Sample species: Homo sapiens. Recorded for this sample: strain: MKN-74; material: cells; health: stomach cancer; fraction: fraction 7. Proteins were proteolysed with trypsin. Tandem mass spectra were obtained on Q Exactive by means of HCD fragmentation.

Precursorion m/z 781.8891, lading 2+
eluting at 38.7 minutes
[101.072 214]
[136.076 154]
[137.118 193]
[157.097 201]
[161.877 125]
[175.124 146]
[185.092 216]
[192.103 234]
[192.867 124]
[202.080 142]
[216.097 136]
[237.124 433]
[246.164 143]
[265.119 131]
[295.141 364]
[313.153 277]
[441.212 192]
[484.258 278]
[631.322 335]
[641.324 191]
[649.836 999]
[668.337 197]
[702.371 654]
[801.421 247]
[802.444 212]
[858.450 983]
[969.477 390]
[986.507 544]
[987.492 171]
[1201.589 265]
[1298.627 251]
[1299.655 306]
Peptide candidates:
1. YTPSQQGVAFNSGAK[Label:13C(6)15N(2)] (almost certain, 99%)
Modifications: a heavy SILAC label on K15; Formula: C62[13C]6H103N17[15N]2O23; Calculated monoisotopic mass: 1561.7616 Da; Matched intensity: 72%; Cleavages seen: 8 of 14; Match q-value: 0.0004; Organism: Homo sapiens; Order not fixed by the main ion series: Y1-T2, S4-Q5, N11-K15
Assignments: 484.258 is y5, 631.322 is y6, 702.371 is y7, 801.421 is y8, 858.450 is y9, 986.507 is y10, 1201.589 is y12, 1298.627 is y13, 649.836 is y13²⁺, 265.119 is b2, 969.477 is y10-NH3, 641.324 is y13-NH3²⁺, 237.124 is a2, 157.097 is internal GV, 185.092 is internal PS, 202.080 is internal NS, 216.097 is internal SQ, 101.072 is Imm-Q, 136.076 is Imm-Y